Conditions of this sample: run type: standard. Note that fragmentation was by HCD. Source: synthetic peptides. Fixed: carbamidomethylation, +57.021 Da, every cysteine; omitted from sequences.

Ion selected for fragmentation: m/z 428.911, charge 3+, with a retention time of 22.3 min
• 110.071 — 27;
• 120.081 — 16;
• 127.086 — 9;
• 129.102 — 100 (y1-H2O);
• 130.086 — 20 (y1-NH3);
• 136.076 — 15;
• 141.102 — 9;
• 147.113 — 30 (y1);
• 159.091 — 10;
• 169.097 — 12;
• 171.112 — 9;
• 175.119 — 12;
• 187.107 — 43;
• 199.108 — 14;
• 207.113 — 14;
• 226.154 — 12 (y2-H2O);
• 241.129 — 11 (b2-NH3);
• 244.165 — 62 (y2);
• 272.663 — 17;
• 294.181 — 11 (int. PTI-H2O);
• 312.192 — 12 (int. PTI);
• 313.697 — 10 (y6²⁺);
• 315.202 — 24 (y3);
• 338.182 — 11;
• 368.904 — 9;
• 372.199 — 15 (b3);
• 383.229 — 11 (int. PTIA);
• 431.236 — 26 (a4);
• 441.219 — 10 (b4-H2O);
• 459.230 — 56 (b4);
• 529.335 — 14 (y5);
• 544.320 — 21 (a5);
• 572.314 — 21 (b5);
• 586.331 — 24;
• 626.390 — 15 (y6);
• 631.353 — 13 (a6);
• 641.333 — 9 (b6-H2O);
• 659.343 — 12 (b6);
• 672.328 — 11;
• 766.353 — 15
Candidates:
  TRNSLSPTIAPK 0.99
Modified residues: none; Formula: C55H97N17O18; Neutral mass: 1283.711 Da; Residues the ladder does not order: T1-N3, T8-I9